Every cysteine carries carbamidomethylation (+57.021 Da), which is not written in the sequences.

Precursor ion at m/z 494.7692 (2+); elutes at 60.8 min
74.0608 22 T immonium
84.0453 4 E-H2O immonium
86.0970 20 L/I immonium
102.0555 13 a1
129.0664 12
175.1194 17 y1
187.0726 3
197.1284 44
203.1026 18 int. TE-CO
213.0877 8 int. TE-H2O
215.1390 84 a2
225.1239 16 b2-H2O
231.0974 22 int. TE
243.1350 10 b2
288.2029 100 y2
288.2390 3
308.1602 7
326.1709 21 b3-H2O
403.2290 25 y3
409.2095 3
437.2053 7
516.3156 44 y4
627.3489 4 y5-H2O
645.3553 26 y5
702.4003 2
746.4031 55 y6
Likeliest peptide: EITELDLR
Chance of being right: 99%
Mods: none
Molecular formula: C42H73N11O16
Calculated mass: 987.5237 Da
Error: +0.2 ppm
Explained intensity: 86%
Observed mass: 987.524 Da
Residues whose order the peaks leave open: E1-I2

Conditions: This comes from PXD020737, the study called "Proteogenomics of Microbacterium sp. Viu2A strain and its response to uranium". This sample is of Microbacterium sp. origin. Sample conditions: strain: Viu2A. The sample was digested using trypsin. Data acquired on Q Exactive HF.